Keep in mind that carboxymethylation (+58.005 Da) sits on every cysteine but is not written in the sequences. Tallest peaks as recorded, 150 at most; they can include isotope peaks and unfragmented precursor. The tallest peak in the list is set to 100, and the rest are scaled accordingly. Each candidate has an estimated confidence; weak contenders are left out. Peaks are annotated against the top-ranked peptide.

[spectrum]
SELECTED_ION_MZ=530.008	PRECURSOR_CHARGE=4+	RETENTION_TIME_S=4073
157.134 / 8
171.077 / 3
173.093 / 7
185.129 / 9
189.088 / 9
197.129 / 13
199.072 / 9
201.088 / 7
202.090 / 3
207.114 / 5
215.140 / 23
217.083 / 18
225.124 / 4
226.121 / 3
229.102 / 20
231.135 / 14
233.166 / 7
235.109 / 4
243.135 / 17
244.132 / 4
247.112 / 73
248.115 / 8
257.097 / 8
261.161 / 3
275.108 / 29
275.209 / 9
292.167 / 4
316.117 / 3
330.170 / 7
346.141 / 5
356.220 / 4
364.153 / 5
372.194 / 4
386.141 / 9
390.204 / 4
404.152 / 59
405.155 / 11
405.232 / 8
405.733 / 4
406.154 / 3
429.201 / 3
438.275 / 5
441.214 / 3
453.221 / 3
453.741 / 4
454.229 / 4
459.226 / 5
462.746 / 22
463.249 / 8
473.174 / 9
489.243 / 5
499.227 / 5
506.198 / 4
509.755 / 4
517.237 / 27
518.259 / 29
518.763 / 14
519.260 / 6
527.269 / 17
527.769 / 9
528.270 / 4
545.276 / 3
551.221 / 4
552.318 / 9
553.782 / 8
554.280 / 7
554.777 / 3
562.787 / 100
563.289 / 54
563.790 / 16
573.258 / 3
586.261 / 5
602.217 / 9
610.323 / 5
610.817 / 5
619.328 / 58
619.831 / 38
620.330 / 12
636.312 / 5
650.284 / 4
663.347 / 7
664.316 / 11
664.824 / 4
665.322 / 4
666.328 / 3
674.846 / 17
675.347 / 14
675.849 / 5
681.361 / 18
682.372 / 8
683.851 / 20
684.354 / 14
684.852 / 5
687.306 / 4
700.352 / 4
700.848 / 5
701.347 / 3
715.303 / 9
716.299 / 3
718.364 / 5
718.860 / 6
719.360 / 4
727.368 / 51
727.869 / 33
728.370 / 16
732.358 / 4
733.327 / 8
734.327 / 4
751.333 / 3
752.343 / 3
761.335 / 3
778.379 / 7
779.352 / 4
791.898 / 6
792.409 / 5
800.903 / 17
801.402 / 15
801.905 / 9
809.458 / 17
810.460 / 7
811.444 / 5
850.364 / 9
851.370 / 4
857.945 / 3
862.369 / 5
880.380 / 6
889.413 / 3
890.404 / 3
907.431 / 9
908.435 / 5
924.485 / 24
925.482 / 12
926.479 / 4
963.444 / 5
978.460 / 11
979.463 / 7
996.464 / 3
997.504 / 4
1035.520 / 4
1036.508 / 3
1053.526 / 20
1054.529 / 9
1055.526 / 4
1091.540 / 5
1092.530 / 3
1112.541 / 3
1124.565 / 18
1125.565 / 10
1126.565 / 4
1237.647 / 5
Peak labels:
y2	275.209
y3	438.275
y4	552.318
y5	681.361
y6	809.458
y6^2	405.232
y7	924.485
y7^2	462.746
y8	1053.526
y8^2	527.269
y9	1124.565
y9^2	562.787
y10	1237.647
y10^2	619.328
y11^2	683.851
y12^2	727.368
y13^2	800.903
b2	275.108
b3	404.152
b4	517.237
b6	751.333
b7	880.380
y5-18	663.347
y7-18^2	453.741
y7-17^2	454.229
y8-18	1035.520
y8-17	1036.508
y8-18^2	518.259
y9-18^2	553.782
y10-18^2	610.323
y10-17^2	610.817
y11-18^2	674.846
y12-18^2	718.364
y12-17^2	718.860
y13-18^2	791.898
b2-18	257.097
b3-18	386.141
b4-18	499.227
b6-18	733.327
b7-18	862.369
a2	247.112
a4	489.243
internal LA-28	157.134
internal AE-28	173.093
internal LA	185.129
internal SE-28	189.088
internal SE-18	199.072
internal AE	201.088
internal FS-28	207.114
internal LE-28	215.140
internal SE	217.083
internal LE-18	225.124
internal LF-28	233.166
internal FS	235.109
internal LE	243.135
internal DK	244.132
internal LF	261.161
internal YK	292.167
internal AED	316.117
internal SEL	330.170
internal FSE-18	346.141
internal LEL	356.220
internal FSE	364.153
internal ELF-18	372.194
internal ELF	390.204
internal LAED	429.201
a2 isotope	248.115
b3 isotope	405.155
y6^2 isotope	405.733
b3 2nd isotope	406.154
y7^2 isotope	463.249
y8-18^2 isotope	518.763
y8-18^2 2nd isotope	519.260
y8^2 isotope	527.769
y8^2 2nd isotope	528.270
y9-18^2 isotope	554.280
y9-18^2 2nd isotope	554.777
y9^2 isotope	563.289
y9^2 2nd isotope	563.790
y10^2 isotope	619.831
y10^2 2nd isotope	620.330
y11-18^2 isotope	675.347
y11-18^2 2nd isotope	675.849
y11^2 isotope	684.354
y11^2 2nd isotope	684.852
y12-17^2 isotope	719.360
y12^2 isotope	727.869
y12^2 2nd isotope	728.370
b6-18 isotope	734.327
y13^2 isotope	801.402
y13^2 2nd isotope	801.905
y6 isotope	810.460
y7 isotope	925.482
y7 2nd isotope	926.479
y8 isotope	1054.529
y8 2nd isotope	1055.526
y9 isotope	1125.565
y9 2nd isotope	1126.565
Putative peptide: CLELFSELAEDKENYKK [99%]
Mods: only the fixed ones
Chemical formula: C93H145N21O33S
Calculated mass: 2116.0034 Da
Matched intensity: 82%
Cleavages seen: 14 of 16
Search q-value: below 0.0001
From protein: Heat shock protein HSP 90-beta (Hsp90ab1, P11499)
Position in protein: 412-428
Residues the ladder does not order: C1-L2

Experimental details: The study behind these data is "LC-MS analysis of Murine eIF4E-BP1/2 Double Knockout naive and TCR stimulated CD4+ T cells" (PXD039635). Sample organism: Mus musculus. Conditions of this sample: material: CD4+ T cells. Digestion was done with trypsin. Data were collected on Orbitrap Fusion.